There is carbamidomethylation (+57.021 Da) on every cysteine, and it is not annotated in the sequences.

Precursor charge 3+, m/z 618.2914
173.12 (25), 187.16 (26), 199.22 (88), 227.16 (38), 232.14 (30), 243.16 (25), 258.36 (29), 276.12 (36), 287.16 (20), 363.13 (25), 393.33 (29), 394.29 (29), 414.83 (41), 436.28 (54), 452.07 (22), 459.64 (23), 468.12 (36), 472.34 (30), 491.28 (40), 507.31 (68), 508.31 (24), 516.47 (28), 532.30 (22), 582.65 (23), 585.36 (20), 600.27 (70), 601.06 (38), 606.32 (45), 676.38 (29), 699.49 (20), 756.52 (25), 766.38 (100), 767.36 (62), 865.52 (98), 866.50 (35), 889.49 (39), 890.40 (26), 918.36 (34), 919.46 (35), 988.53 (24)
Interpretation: ILTAAGSCDVVCVACEK
Certainty: 99%
Also possible: none
Elemental formula: C75H129N21O27S3
Monoisotopic mass: 1851.8529 Da
Error: -0.3 ppm
Matched intensity: 50%
Protein: Protein HIRA (HIRA, P54198)
Observed mass: 1851.852 Da
Explained peaks: 276.12 -> y2, 436.28 -> y3, 507.31 -> y4, 606.32 -> y5, 766.38 -> y6, 865.52 -> y7, 227.16 -> b2, 889.49 -> b9, 988.53 -> b10, 756.52 -> b8-H2O, 199.22 -> a2, 508.31 -> y4 isotope, 767.36 -> y6 isotope, 866.50 -> y7 isotope, 890.40 -> b9 isotope

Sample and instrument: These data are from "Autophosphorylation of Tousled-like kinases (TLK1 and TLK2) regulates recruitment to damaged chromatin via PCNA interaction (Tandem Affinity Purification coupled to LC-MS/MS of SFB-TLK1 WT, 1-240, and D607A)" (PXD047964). Source species: Homo sapiens. Sample details: strain: HEK293T; material: cells; treatment: tandem affinity purification with SFB-TLK1 bait; extract: streptavidin and S-protein affinity purified complexes. Cleaved with trypsin. What were the spectra measured on? Orbitrap Fusion Lumos. Expect fragment mass errors of up to 0.5 m/z.